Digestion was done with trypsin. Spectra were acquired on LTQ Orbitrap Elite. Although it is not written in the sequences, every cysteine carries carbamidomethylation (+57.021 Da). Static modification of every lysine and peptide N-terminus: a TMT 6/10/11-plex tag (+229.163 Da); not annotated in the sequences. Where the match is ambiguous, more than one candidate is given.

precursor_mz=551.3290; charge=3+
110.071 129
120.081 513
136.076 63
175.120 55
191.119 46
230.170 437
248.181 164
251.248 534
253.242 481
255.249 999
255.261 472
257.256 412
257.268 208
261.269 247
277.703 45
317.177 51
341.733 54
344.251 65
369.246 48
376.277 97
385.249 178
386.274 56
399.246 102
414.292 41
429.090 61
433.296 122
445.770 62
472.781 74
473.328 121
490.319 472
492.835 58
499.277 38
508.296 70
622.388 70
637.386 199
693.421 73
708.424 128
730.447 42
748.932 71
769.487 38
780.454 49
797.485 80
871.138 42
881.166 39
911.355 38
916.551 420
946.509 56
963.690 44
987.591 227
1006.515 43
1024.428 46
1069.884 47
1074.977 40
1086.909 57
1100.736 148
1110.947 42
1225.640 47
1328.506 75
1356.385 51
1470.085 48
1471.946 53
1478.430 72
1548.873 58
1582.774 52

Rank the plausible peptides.
RPVGASFAFGGK (confident)

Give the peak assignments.
120.081 -> imm F | 230.170 -> intact tag | 376.277 -> y1 | 386.274 -> b1 | 399.246 -> b6²⁺ | 433.296 -> y2 | 472.781 -> b7²⁺ | 490.319 -> y3 | 508.296 -> b8²⁺ | 622.388 -> b4-NH3 | 637.386 -> y4 | 693.421 -> b5-NH3 | 708.424 -> y5 | 769.487 -> a6 | 780.454 -> b6-NH3 | 797.485 -> b6

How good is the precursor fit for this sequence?
Calculation gives m/z 551.3277, hence an error of +2.4 ppm.